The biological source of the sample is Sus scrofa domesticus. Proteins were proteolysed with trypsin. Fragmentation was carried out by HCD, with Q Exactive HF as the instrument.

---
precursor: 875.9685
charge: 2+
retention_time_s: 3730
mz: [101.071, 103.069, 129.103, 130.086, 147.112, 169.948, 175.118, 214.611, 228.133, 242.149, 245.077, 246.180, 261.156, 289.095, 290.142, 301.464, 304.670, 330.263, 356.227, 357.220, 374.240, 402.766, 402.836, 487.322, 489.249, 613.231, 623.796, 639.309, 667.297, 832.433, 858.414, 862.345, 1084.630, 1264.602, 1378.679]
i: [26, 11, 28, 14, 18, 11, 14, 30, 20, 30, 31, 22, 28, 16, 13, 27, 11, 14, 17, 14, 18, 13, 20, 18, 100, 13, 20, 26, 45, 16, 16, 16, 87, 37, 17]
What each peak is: y10 = 1084.630, b5 = 667.297, b11 = 1264.602, b2 = 242.149, y1-18 = 129.103, Imm-Q = 101.071, y2 = 246.180, b11-18^2 = 623.796, y3 = 374.240, y4 = 487.322, y1 = 147.112, y3-18 = 356.227, y1-17 = 130.086
What it could be:
1. LQQC(+57.02)HPLSATQIQVK, probability 0.90
Modified residues: carbamidomethylation on C4; Calculated mass: 1749.9196 Da; Backbone bonds with an ion: 6 of 14; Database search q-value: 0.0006; Source protein: Spectrin alpha chain, non-erythrocytic 1 (SPTAN1, A0A0B8RZ36); Precursor neutral mass: 1749.922 Da